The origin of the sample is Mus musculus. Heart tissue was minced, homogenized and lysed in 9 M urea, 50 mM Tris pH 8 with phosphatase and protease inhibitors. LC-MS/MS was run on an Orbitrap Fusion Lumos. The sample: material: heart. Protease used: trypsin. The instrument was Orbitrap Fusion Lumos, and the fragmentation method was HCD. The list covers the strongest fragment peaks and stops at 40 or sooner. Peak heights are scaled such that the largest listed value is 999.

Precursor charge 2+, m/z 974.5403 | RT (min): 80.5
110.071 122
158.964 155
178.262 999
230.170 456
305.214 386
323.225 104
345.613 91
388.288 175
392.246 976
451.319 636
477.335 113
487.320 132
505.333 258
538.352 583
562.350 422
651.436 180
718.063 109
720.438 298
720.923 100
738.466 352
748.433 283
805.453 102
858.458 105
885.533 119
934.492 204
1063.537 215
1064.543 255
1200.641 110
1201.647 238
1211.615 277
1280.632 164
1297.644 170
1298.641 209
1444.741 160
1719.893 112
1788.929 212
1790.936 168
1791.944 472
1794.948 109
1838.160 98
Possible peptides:
* (tmtpro)-SIGWGEEFSLSK(tmtpro) (prob. 99%)
PTMs: a TMTpro tag on the N-terminus and a TMTpro tag on K12
Matched intensity: 58%
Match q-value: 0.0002
Species: Mus musculus
Measured neutral mass: 1947.066 Da
Peak identities:
  451.319 y1
  538.352 y2
  651.436 y3
  738.466 y4
  885.533 y5
  1200.641 y8
  392.246 b1
  505.333 b2
  562.350 b3
  748.433 b4
  805.453 b5
  934.492 b6
  1063.537 b7
  1297.644 b9
  487.320 b2-H2O
  477.335 a2
  720.438 a4
  305.214 intact tag
  1064.543 b7 13C
  1298.641 b9 13C